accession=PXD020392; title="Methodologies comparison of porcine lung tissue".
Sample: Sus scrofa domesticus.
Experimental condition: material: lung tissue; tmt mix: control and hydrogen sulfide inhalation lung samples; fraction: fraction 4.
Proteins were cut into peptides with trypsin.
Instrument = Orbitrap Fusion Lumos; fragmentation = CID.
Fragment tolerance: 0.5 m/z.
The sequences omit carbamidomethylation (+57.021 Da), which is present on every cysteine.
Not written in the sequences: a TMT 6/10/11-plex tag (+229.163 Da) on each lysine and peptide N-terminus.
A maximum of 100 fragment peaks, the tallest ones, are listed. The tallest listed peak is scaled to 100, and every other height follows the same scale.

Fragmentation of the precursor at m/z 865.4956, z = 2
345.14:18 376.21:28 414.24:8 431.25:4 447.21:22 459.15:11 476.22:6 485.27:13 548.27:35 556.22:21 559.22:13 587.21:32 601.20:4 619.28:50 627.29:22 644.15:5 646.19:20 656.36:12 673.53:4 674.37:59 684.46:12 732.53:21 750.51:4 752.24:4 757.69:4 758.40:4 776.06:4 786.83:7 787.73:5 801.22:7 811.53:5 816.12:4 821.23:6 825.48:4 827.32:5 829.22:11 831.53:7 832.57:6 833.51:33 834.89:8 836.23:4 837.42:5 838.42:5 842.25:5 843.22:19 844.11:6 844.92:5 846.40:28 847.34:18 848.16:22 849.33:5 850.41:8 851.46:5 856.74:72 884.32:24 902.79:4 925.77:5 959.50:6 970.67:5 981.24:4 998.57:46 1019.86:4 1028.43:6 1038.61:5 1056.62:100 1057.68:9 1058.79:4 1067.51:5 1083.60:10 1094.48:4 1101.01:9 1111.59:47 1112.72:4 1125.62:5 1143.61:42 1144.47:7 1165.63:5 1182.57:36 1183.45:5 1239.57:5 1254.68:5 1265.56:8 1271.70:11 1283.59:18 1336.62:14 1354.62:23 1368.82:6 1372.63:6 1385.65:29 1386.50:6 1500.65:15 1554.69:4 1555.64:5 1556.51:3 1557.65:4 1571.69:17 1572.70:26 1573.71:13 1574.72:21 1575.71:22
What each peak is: b1 at 345.14 | y1 at 376.21 | a2 at 431.25 | y2 at 447.21 | b2 at 459.15 | y3 at 548.27 | a3 at 559.22 | b3 at 587.21 | y4 at 619.28 | y10-H2O^2+ at 627.29 | a4 at 646.19 | b4-H2O at 656.36 | b4 at 674.37 | y11-H2O^2+ at 684.46 | y5 at 732.53 | y6 at 846.40 | y6 M+1 at 847.34 | precursor-H2O^2+ at 856.74 | b6 at 884.32 | y7 at 959.50 | b7 at 998.57 | y8-H2O at 1038.61 | y8 at 1056.62 | y8 M+1 at 1057.68 | b8-NH3 at 1094.48 | b8 at 1111.59 | b8 M+1 at 1112.72 | y9-H2O at 1125.62 | y9 at 1143.61 | y9 M+1 at 1144.47 | b9 at 1182.57 | b9 M+1 at 1183.45 | y10-NH3 at 1254.68 | b10-H2O at 1265.56 | y10 at 1271.70 | b10 at 1283.59 | b11-H2O at 1336.62 | b11 at 1354.62 | y11 at 1385.65 | y11 M+1 at 1386.50
Suggested sequence: DNQSPINIATAK (confidence 0.99)
Error: -0.5 ppm
Share of listed intensity explained: 66%
Order taken from the database: none